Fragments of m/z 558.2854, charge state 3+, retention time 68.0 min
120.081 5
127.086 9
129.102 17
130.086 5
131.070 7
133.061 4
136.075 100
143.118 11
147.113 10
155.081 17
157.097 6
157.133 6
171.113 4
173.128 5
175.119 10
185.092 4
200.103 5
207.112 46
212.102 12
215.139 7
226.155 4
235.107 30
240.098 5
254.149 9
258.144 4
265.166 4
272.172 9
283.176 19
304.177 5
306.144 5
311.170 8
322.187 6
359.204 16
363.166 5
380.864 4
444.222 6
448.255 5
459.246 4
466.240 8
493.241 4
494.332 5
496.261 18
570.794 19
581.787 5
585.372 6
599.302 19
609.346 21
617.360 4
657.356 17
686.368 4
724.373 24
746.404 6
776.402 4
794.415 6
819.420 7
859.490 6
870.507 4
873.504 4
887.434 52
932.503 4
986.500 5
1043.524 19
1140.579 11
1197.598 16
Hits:
1. YAAGIGPGVYDIHSPR (prob. 99%)
Calculated monoisotopic mass: 1671.8369 Da
Bonds covered: 14 of 15
Observed mass: 1671.834 Da
Order not fixed by the main ion series: Y1-A2
Peak assignments: 127.086 internal GP-CO; 129.102 internal GV-CO; 136.075 Y immonium; 143.118 internal GI-CO; 155.081 internal GP; 157.097 internal GV; 171.113 internal GI; 175.119 y1; 185.092 internal SP; 200.103 internal AAG; 207.112 a2; 212.102 internal GPG; 235.107 b2; 254.149 internal PGV; 272.172 y2; 306.144 b3; 311.170 internal GPGV; 359.204 y3; 363.166 b4; 444.222 y7^2; 496.261 y4; 570.794 y10^2; 599.302 y11^2; 609.346 y5; 724.373 y6; 887.434 y7; 986.500 y8; 1043.524 y9; 1140.579 y10; 1197.598 y11

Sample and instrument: The sample originates from Marchantia polymorpha. The proteins underwent trypsin digestion. Acquired on Orbitrap Exploris 480 with HCD.